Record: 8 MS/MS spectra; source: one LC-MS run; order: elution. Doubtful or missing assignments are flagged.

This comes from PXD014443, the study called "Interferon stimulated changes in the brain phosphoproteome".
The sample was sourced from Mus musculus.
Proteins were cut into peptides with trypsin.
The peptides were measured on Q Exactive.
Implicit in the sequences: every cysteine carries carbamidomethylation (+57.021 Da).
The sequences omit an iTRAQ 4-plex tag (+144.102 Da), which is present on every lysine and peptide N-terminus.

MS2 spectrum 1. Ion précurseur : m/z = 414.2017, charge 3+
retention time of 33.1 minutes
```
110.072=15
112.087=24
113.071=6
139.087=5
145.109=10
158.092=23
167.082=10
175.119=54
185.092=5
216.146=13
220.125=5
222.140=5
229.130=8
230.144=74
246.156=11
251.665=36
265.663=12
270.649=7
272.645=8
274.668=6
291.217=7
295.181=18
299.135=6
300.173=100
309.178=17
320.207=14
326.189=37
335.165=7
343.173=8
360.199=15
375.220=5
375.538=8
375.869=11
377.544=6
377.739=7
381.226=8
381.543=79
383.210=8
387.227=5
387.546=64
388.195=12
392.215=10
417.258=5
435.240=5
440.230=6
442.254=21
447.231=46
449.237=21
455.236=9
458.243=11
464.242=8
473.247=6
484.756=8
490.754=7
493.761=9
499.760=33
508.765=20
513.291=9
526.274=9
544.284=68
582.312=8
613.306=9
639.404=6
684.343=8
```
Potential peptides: {"ASRAS[Phospho]PSNAR": 0.99}
PTMs: phosphorylation on S5
Formula: C43[13C]3H82N18[15N]O19P
Error: -0.8 ppm
Explained intensity: 60%
Source protein: Chromodomain Y-like protein (Cdyl, Q9WTK2)
Observed mass: 1239.583 Da
Order not shown by the fragments: S2-R3
What each peak is: y1+ +R 175.12, y2+ +A 246.16, y3+ +N 360.20, y4+ +S 447.23, y5+ +P 544.28, y5++ 272.65, b1+ +A 216.15, b3++ +SR 230.14, b4++ +A 265.66, y1-NH3+ 158.09, y2-NH3+ 229.13, y3-NH3+ 343.17, y5-H2O+ 526.27, y6-H3PO4+ 613.31, y7-H3PO4+ 684.34, y9-H3PO4++ 464.24, b3-NH3+ 442.25, b4-NH3+ 513.29, b5-H3PO4++ 300.17, b7-H3PO4++ 392.22, b8-H3PO4++ 449.24, b9-H3PO4++ 484.76, p-H3PO4+++ 381.54, internal-PS-H2O 167.08, internal-PS 185.09, internal-PSN 299.14, imm(R-NH3) 112.09, intact tag 145.11

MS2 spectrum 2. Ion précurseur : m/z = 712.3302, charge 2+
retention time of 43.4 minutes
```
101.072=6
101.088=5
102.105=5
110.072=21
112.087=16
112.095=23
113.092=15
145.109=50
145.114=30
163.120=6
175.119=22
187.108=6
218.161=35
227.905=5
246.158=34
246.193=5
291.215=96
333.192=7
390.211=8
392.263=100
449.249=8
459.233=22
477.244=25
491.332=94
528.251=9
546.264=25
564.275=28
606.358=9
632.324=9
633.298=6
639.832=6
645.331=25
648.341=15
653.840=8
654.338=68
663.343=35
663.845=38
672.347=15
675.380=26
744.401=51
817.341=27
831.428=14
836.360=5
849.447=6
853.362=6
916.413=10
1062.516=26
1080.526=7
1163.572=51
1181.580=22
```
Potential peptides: {"TSGSSSS[Phospho]DVTK": 0.75, "TSGSSS[Phospho]SDVTK": 0.20}
Localization is not certain.
Source protein: Cytospin-B (Specc1, Q5SXY1)
Observed mass: 1422.646 Da
What each peak is for the leading candidate: y1+ +K 291.22, y2+ +T 392.26, y3+ +V 491.33, y4+ +D 606.36, b1+ +T 246.16, b2+ +S 333.19, b3+ +G 390.21, b4+ +S 477.24, b5+ +S 564.28, y5-H3PO4+ 675.38, y7-H3PO4+ 849.45, y10-H3PO4+ 1080.53, b4-H2O+ 459.23, b5-H2O+ 546.26, b6-H2O+ 633.30, a1+ 218.16, a4+ 449.25, p-H3PO4++ 663.34, intact tag 145.11, p-H3PO4++ M+1 663.85

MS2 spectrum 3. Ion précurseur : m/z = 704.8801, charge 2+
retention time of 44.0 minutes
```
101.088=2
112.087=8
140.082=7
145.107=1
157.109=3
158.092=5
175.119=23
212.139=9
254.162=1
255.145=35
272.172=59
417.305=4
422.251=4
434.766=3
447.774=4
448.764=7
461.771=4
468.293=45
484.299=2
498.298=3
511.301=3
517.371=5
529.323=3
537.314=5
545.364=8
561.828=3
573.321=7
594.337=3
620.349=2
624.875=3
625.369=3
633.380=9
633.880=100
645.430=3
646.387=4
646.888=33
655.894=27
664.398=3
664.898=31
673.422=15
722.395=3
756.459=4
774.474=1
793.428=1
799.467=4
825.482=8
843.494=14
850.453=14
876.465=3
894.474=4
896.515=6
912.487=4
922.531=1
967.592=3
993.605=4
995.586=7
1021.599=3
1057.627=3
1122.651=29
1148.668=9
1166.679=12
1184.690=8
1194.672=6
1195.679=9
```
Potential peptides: {"KGAQTS[Phospho]PVPR": 0.99}
PTMs: phosphorylation on S6
Formula: C52[13C]6H102N17[15N]2O19P
Error: -1.6 ppm
Explained intensity: 41%
Observed mass: 1407.746 Da
Order not shown by the fragments: G2-A3, P7-V8
What each peak is: y1+ +R 175.12, y2+ +P 272.17, y4+ +PV 468.29, b1+ +K 417.31, b3+ +GA 545.36, b4+ +Q 673.42, b5+ +T 774.47, y1-H2O+ 157.11, y1-NH3+ 158.09, y2-H2O+ 254.16, y2-NH3+ 255.15, y5-H3PO4+ 537.31, y9-H3PO4+ 894.47, b5-H2O+ 756.46, b6-H3PO4+ 843.49, b6-H3PO4++ 422.25, a3+ 517.37, a4+ 645.43, p-H3PO4++ 655.89, imm(R-NH3) 112.09

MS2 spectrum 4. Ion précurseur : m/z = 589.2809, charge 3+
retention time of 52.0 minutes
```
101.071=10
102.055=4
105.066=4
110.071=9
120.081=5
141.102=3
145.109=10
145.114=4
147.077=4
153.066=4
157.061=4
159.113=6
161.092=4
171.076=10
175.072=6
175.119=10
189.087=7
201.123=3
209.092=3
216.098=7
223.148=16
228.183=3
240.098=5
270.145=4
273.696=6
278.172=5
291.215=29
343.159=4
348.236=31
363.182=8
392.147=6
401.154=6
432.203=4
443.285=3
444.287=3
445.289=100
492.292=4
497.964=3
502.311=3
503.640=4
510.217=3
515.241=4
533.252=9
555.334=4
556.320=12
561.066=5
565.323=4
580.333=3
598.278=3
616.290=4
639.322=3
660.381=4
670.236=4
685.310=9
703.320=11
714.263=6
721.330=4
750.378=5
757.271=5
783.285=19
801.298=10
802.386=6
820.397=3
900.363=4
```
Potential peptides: {"AM[Oxidation]S[Phospho]TTSVTSSQPGK": 0.75, "AM[Oxidation]ST[Phospho]TSVTSSQPGK": 0.15}
Localization is not certain.
Source protein: Drebrin-like protein (Dbnl, Q62418)
Observed mass: 1764.821 Da
What each peak is for the leading candidate: y1+ +K 291.22, y2+ +G 348.24, y3+ +P 445.29, y3++ 223.15, y5+ +SQ 660.38, b2+ +AM[Oxidation] 363.18, y4-H2O+ 555.33, y4-NH3+ 556.32, b3-H3PO4+ 432.20, b4-H3PO4+ 533.25, b5-H2O+ 714.26, b6-H3PO4+ 721.33, b6-H2O+ 801.30, b7-H3PO4+ 820.40, b7-H2O+ 900.36, internal-SS-CO 147.08, internal-SS-H2O 157.06, internal-TS-CO 161.09, internal-TS-H2O 171.08, internal-SS 175.07, internal-TS 189.09, internal-VT 201.12, internal-SQ 216.10, imm(Q) 101.07, intact tag 145.11

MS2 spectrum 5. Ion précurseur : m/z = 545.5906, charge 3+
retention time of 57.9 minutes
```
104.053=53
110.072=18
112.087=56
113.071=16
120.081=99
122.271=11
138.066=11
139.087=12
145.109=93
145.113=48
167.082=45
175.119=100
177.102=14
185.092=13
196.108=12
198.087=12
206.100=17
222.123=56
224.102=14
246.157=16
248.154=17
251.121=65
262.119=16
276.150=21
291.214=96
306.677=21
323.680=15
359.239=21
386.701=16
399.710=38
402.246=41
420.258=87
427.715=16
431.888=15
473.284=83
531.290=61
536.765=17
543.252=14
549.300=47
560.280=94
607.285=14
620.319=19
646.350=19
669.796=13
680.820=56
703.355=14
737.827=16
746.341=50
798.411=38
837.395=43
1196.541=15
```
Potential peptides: {"TLNM[Oxidation]TTS[Phospho]PEEK": 0.60, "TLNM[Oxidation]T[Phospho]TSPEEK": 0.30, "TLNM[Oxidation]TT[Phospho]SPEEK": 0.10}
Localization is not certain.
Source protein: GMP synthase [glutamine-hydrolyzing] (Gmps, Q3THK7)
Observed mass: 1633.750 Da
What each peak is for the leading candidate: y1+ +K 291.21, y2+ +E 420.26, y3+ +E 549.30, y4+ +P 646.35, y4++ 323.68, b1+ +T 246.16, b2+ +L 359.24, b3+ +N 473.28, b4+ +M[Oxidation] 620.32, y2-H2O+ 402.25, y3-H2O+ 531.29, b5-H2O+ 703.36, imm(M) 104.05, intact tag 145.11

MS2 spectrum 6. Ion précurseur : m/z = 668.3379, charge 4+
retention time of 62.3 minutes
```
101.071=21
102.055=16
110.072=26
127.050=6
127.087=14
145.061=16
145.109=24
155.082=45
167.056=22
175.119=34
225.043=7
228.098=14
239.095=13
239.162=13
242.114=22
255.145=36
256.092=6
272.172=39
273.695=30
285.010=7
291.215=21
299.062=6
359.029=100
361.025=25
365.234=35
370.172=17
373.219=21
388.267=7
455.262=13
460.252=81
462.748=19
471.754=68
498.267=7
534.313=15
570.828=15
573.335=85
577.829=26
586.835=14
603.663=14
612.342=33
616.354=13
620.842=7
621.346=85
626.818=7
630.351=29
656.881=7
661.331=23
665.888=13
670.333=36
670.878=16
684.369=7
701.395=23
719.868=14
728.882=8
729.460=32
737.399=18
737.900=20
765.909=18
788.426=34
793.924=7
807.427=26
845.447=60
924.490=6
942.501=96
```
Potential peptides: {"RSKS[Phospho]PASTSSVNGTPGSQLSTPR": 0.80, "RS[Phospho]KSPASTSSVNGTPGSQLSTPR": 0.10}
Localization is not certain.
Source protein: Serine/threonine-protein kinase DCLK1 (Dclk1, Q9JLM8)
Observed mass: 2669.322 Da
What each peak is for the leading candidate: y1+ +R 175.12, y2+ +P 272.17, y3+ +T 373.22, y4+ +S 460.25, y5+ +L 573.34, y6+ +Q 701.40, y7+ +S 788.43, y8+ +G 845.45, y9+ +P 942.50, y9++ 471.75, b5+ 924.49, b5++ 462.75, b6++ +A 498.27, y2-NH3+ 255.15, y6-NH3+ 684.37, b4-H3PO4+ 729.46, b4-H3PO4++ 365.23, b9-H3PO4++ 586.84, b9-H2O++ 626.82, b10-H3PO4++ 630.35, b10-H2O++ 670.33, b11-H2O++ 719.87, internal-GS-H2O 127.05, internal-PG-CO 127.09, internal-GS 145.06, internal-PG 155.08, internal-PGS 242.11, internal-NGTP 370.17, imm(Q) 101.07, intact tag 145.11

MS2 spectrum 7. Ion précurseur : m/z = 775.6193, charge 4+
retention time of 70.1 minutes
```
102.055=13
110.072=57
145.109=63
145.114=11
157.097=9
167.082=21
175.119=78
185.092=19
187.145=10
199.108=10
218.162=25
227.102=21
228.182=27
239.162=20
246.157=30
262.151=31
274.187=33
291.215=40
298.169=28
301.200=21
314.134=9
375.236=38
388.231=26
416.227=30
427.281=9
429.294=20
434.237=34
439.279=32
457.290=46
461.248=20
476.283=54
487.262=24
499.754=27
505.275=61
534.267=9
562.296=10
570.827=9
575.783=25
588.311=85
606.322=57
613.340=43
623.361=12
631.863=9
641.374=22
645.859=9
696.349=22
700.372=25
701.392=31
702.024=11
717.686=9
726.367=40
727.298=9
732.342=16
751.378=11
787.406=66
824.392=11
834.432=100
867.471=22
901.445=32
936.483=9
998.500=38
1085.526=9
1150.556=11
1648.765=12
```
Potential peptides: {"TSTATIDPSKPSPESM[Oxidation]S[Phospho]PNSSHTLSR": 0.55, "TSTATIDPSKPS[Phospho]PESM[Oxidation]SPNSSHTLSR": 0.30, "TSTATIDPSKPSPES[Phospho]M[Oxidation]SPNSSHTLSR": 0.10}
Localization is not certain.
Source protein: Ribosomal RNA-processing protein 8 (Rrp8, Q9DB85)
Observed mass: 3098.448 Da
What each peak is for the leading candidate: y1+ +R 175.12, y2+ +S 262.15, y3+ +L 375.24, y4+ +T 476.28, y5+ +H 613.34, y6+ +S 700.37, y7+ +S 787.41, y8+ +N 901.45, y9+ +P 998.50, y9++ 499.75, b1+ +T 246.16, b3+ +ST 434.24, b4+ +A 505.28, b5+ +T 606.32, b7+ +ID 834.43, b10++ +PSK 645.86, y5-H2O++ 298.17, y10-H3PO4++ 534.27, b3-H2O+ 416.23, b4-H2O+ 487.26, b5-H2O+ 588.31, b6-H2O+ 701.39, a1+ 218.16, internal-PS-CO 157.10, internal-PS-H2O 167.08, internal-PS 185.09, internal-PE-CO 199.11, internal-PE 227.10, internal-SPE 314.13, internal-PSK-H2O 439.28, internal-PSK 457.29, internal-PSKPS 641.37, imm(E) 102.06, imm(H) 110.07, intact tag 145.11

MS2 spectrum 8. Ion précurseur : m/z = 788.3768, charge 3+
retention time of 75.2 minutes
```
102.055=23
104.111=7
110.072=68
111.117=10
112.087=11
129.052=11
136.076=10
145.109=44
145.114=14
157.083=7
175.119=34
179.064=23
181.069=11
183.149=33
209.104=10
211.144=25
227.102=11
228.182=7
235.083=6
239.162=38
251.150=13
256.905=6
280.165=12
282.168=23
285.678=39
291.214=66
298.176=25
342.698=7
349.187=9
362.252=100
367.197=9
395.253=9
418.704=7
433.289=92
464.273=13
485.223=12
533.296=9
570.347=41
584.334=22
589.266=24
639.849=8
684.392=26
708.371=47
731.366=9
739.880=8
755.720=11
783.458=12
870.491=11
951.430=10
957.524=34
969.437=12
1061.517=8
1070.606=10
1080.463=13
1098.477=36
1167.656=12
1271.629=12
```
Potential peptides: {"HLS[Phospho]STSDDEPLSSVNHAAK": 0.50, "HLSS[Phospho]TSDDEPLSSVNHAAK": 0.25, "HLSSTS[Phospho]DDEPLSSVNHAAK": 0.15, "HLSST[Phospho]SDDEPLSSVNHAAK": 0.10}
Localization is not certain.
Source protein: Cap-specific mRNA (nucleoside-2'-O-)-methyltransferase 1 (Cmtr1, Q9DBC3)
Observed mass: 2362.109 Da
What each peak is for the leading candidate: y1+ +K 291.21, y2+ +A 362.25, y3+ +A 433.29, y4+ +H 570.35, y4++ 285.68, y5+ +N 684.39, y5++ 342.70, y6+ +V 783.46, y7+ +S 870.49, y8+ +S 957.52, y9+ +L 1070.61, y10+ +P 1167.66, y10++ 584.33, b1+ +H 282.17, b2+ +L 395.25, y11-H2O++ 639.85, b3-H3PO4+ 464.27, b8-H3PO4+ 969.44, b8-H3PO4++ 485.22, b9-H3PO4+ 1098.48, p-H3PO4+++ 755.72, internal-PL-CO 183.15, internal-HA 209.10, internal-PL 211.14, internal-EP 227.10, internal-PLS-H2O 280.17, internal-PLS 298.18, imm(E) 102.06, imm(H) 110.07, intact tag 145.11